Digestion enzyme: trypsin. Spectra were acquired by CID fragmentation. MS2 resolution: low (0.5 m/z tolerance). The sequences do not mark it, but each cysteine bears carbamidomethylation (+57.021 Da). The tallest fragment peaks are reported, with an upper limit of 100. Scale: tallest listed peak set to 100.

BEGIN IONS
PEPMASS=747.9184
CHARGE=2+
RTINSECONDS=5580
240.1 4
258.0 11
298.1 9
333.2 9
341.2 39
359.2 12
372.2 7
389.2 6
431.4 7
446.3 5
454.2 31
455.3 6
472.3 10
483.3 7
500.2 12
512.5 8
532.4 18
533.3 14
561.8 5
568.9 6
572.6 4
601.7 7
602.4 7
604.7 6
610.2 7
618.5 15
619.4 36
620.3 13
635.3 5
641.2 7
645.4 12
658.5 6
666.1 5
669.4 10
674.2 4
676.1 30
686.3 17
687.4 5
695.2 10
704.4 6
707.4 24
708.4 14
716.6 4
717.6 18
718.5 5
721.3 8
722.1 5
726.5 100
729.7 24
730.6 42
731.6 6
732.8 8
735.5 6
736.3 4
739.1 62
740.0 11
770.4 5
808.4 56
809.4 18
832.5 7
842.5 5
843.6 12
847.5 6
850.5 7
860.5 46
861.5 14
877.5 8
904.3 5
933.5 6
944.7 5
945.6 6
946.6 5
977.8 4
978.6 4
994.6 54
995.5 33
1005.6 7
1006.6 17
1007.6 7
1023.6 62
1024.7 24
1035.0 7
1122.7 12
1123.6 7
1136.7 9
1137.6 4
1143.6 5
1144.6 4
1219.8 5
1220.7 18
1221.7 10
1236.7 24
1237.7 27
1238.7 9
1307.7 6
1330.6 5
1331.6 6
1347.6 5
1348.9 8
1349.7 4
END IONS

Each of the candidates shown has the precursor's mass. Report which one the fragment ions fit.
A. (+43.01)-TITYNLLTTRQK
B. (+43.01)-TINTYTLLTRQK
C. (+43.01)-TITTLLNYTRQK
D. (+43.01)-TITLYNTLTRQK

Answer: D
The number of matched b and y ions is 11 for A, 12 for B, 14 for C and 18 for D.

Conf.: fairly high, 85%
Explained peaks: 431.4 -> y3 | 532.4 -> y4 | 645.4 -> y5 | 860.5 -> y7 | 1023.6 -> y8 | 1136.7 -> y9 | 568.9 -> y9++ | 1237.7 -> y10 | 619.4 -> y10++ | 676.1 -> y11++ | 258.0 -> b2 | 359.2 -> b3 | 472.3 -> b4 | 635.3 -> b5 | 850.5 -> b7 | 1220.7 -> b10 | 1348.9 -> b11 | 842.5 -> y7-H2O | 843.6 -> y7-NH3 | 1005.6 -> y8-H2O | 1006.6 -> y8-NH3 | 1219.8 -> y10-H2O | 240.1 -> b2-H2O | 341.2 -> b3-H2O | 832.5 -> b7-H2O | 945.6 -> b8-H2O | 1331.6 -> b11-NH3 | 739.1 -> precursor-H2O++ | 861.5 -> y7 iso1 | 1007.6 -> y8-NH3 iso1 | 1024.7 -> y8 iso1 | 1137.6 -> y9 iso1 | 1221.7 -> b10 iso1 | 1238.7 -> y10 iso1 | 1349.7 -> b11 iso1